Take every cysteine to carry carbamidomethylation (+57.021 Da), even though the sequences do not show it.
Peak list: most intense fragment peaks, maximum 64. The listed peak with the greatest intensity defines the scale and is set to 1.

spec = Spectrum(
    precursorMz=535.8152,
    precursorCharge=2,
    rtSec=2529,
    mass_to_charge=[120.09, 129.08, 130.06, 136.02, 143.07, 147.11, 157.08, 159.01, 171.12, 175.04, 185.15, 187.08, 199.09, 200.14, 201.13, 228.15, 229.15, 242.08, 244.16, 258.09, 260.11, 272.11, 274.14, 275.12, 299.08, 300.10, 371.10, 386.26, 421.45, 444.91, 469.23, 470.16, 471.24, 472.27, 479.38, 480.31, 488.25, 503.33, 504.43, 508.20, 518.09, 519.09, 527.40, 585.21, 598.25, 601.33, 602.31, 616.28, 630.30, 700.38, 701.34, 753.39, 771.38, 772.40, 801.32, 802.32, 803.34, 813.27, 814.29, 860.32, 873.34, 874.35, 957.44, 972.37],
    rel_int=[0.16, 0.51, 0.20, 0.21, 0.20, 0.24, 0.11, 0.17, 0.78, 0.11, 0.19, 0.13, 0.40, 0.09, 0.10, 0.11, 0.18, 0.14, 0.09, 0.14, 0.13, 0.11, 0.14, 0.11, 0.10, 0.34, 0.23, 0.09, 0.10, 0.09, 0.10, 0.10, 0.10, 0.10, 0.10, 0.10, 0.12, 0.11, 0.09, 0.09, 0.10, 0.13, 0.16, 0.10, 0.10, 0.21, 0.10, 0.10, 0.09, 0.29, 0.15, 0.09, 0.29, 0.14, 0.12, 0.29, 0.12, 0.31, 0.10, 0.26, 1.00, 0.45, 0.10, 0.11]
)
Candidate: [+42.0106]-ADAAVLNVKK (confidence 0.99)
PTMs: acetylation on the N-terminus; Precursor mass error: +2.5 ppm; Bonds covered: 8 of 9; Source protein: SAP domain-containing protein (A0A913WPR3)
Assigned peaks: y1 = 147.11; y2 = 275.12; y4 = 488.25; y5 = 601.33; y6 = 700.38; y7 = 771.38; y7^2 = 386.26; y9 = 957.44; y9^2 = 479.38; b2 = 229.15; b3 = 300.10; b4 = 371.10; b5 = 470.16; y1-H2O = 129.08; y2-NH3 = 258.09; a2 = 201.13; a3 = 272.11; y5 iso1 = 602.31; y6 iso1 = 701.34; y7 iso1 = 772.40

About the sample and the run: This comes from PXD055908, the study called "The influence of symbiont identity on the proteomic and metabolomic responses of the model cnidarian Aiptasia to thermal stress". Sample: Exaiptasia diaphana. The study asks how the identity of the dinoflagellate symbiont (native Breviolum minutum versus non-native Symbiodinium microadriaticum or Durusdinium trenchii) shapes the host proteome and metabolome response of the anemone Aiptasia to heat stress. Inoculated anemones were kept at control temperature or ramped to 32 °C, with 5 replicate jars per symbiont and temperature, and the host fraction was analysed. Enzyme used for proteolysis: trypsin. For these measurements the instrument was Orbitrap Fusion Lumos and fragmentation was done by HCD. The fragment scans are low resolution (about ±0.5 m/z).